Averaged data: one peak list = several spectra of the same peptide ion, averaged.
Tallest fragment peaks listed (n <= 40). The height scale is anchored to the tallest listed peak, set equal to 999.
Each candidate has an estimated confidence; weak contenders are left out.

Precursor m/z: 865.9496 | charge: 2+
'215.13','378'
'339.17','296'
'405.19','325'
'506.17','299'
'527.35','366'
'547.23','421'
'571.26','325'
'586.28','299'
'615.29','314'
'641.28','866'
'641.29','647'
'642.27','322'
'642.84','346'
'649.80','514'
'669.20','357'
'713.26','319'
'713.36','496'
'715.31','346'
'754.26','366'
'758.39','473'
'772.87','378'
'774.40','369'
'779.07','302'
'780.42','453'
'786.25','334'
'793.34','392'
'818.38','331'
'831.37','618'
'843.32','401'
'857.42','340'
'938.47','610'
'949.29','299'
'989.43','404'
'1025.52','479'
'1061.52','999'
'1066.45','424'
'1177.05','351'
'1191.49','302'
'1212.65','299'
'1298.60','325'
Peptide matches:
1) TNPTTSRPGISTIEEK (tentative, 60%)
Annotated peaks:
405.19,y3
758.39,b7
1025.52,b10
857.42,precursor-17^2

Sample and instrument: Organism of origin: Zea mays. Fragment ions were generated by CID.